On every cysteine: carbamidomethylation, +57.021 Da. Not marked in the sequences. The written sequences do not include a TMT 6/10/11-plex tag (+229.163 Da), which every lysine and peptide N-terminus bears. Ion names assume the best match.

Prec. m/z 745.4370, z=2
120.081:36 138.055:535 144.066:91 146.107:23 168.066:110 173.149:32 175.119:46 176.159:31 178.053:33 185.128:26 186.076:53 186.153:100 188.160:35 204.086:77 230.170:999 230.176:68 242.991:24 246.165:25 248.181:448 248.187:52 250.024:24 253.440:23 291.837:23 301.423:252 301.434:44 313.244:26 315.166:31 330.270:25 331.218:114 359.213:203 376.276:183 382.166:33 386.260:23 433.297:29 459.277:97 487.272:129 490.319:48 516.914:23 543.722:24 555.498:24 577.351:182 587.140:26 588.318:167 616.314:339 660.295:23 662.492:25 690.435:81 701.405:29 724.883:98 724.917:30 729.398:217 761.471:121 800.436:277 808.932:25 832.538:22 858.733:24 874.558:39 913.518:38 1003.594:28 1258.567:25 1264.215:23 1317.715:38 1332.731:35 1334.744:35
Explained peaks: y1 +K 376.276 | y2 +N 490.319 | y3 +S 577.351 | y4 +L 690.435 | y5 +A 761.471 | y6 +L 874.558 | y7 +E 1003.594 | b1 +E 359.213 | b2 +Q 487.272 | b3 +E 616.314 | b4 +L 729.398 | b5 +A 800.436 | b6 +L 913.518 | a1 331.218 | a2 459.277 | a3 588.318 | a4 701.405 | internal LSN 315.166 | intact tag 230.170
Best match: EQELALSNK 99%
Mods: only the fixed ones | Precursor error: +2.7 ppm | Explained intensity: 54% | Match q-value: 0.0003 | Protein match: Cilia- and flagella-associated protein 141 (Cfap141, Q9D9D9) | Protein's organism: Mus musculus | Observed mass: 1488.859 Da | Order not fixed by the main ion series: none

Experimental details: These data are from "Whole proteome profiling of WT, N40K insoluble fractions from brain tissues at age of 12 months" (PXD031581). Sample origin: Mus musculus. Enzyme used for proteolysis: trypsin. Acquisition: HCD on Q Exactive HF.